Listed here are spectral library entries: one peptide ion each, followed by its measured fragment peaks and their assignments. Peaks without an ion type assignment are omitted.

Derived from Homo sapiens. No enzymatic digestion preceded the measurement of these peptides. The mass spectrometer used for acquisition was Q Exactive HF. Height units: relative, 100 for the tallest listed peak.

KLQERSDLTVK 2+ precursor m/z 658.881
129.103 [1.3%] <y1-18>
147.113 [1.0%] <y1>
460.314 [1.0%] <y4>
857.451 [2.1%] <b7>
1053.572 [2.0%] <b9-18>
1071.583 [4.0%] <b9>
1075.578 [1.3%] <y9>
1142.657 [2.1%] <a10>
1152.641 [2.0%] <b10-18>
1170.651 [6.3%] <b10>
1188.663 [2.2%] <y10>
1316.758 [100.0%] <parent>
Estimated confidence: 99%

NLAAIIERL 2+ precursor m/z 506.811
200.140 [39.6%] <a2>
228.135 [21.4%] <b2>
256.166 [1.6%] <internal-LAA>
281.162 [1.0%] <b3-18>
282.146 [2.2%] <b3-17>
288.204 [1.8%] <y2>
299.172 [12.4%] <b3>
370.210 [5.2%] <b4>
417.247 [4.2%] <y3>
530.331 [18.2%] <y4>
643.416 [21.9%] <y5>
714.453 [50.4%] <y6>
785.490 [100.0%] <y7>
898.575 [1.9%] <y8>
Estimated confidence: 99%

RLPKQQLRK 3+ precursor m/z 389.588
101.071 [5.5%] <imm. Q>
129.103 [71.9%] <y1-18>
130.087 [9.5%] <y1-17>
147.113 [9.1%] <y1>
175.120 [3.1%] <b3-18^2>
200.140 [3.9%] <y3-17^2>
242.198 [8.4%] <a2>
253.167 [3.7%] <b2-17>
270.193 [36.4%] <b2>
303.215 [3.0%] <y2>
367.247 [5.1%] <b3>
416.300 [12.5%] <y3>
495.342 [32.0%] <b4>
526.311 [3.0%] <internal-QQLR>
527.332 [3.8%] <y4-17>
544.358 [36.2%] <y4>
605.390 [12.6%] <b5-18>
606.373 [9.6%] <b5-17>
623.399 [13.4%] <b5>
655.391 [39.1%] <y5-17>
672.418 [24.0%] <y5>
897.566 [9.0%] <y7>
1166.751 [100.0%] <parent>
Estimated confidence: 99%

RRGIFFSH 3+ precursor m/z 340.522
110.072 [91.6%] <imm. H>
120.081 [73.5%] <imm. F>
156.077 [79.2%] <y1>
225.099 [11.9%] <y2-18>
243.109 [18.5%] <y2>
313.209 [6.1%] <b2>
342.237 [7.8%] <a3>
353.206 [13.0%] <b3-17>
370.232 [14.1%] <b3>
390.179 [9.7%] <y3>
455.322 [14.9%] <a4>
466.290 [32.6%] <b4-17>
483.317 [12.5%] <b4>
537.247 [7.7%] <y4>
602.391 [75.6%] <a5>
613.359 [34.9%] <b5-17>
630.385 [56.1%] <b5>
749.459 [100.0%] <a6>
760.428 [5.6%] <b6-17>
777.451 [38.9%] <b6>
836.491 [82.9%] <a7>
846.476 [31.1%] <b7-18>
864.486 [21.5%] <b7>
1019.555 [51.0%] <parent>
Estimated confidence: 99%